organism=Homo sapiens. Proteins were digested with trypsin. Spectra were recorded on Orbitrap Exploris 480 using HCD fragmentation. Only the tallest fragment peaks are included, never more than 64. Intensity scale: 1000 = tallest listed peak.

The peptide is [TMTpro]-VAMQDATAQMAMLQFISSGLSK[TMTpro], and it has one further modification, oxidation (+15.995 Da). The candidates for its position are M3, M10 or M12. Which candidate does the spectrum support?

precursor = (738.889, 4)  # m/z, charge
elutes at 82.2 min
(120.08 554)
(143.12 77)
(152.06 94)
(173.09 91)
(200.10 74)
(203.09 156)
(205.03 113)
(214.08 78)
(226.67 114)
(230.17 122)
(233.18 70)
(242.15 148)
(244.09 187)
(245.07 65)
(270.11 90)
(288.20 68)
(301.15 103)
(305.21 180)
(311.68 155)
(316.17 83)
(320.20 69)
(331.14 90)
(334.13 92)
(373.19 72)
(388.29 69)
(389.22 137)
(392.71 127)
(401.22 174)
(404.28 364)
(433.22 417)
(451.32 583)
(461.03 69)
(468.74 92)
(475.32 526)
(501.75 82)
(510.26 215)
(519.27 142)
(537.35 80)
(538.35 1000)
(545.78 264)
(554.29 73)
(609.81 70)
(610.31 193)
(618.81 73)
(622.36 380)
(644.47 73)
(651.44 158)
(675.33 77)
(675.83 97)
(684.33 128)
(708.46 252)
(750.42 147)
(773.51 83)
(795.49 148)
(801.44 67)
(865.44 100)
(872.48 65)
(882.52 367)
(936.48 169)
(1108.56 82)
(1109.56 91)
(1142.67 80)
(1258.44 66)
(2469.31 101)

[TMTpro]-VAM[Oxidation]QDATAQMAMLQFISSGLSK[TMTpro], with M3 as the site. A modification at M3 accounts for b3 at 622.36, b4 at 750.42 and b6 at 936.48, whereas one at M10 does not. The assignment to M3 agrees with b3 at 622.36, b4 at 750.42 and b6 at 936.48, while the assignment to M12 does not.

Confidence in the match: almost certain, 99%
Interpreted peaks: y1 +K[TMTpro] at 451.32, y2 +S at 538.35, y3 +L at 651.44, y4 +G at 708.46, y5 +S at 795.49, y6 +S at 882.52, y8 +FI at 1142.67, b1 +[TMTpro]-V at 404.28, b2 +A at 475.32, b3 +M[Oxidation] at 622.36, b4 +Q at 750.42, b5 +D at 865.44, b6 +A at 936.48, b8 +TA at 1108.56, b5-CH4SO at 801.44, b6-CH4SO at 872.48, AT internal at 173.09, AQ internal at 200.10, MA internal at 203.09, LQ internal at 242.15, QD internal at 244.09, TAQ internal at 301.15, AML internal at 316.17, AQM internal at 331.14, MAM internal at 334.13, MLQ internal at 373.19, LQF internal at 389.22, imm. F at 120.08, intact tag at 305.21, b8 isotope at 1109.56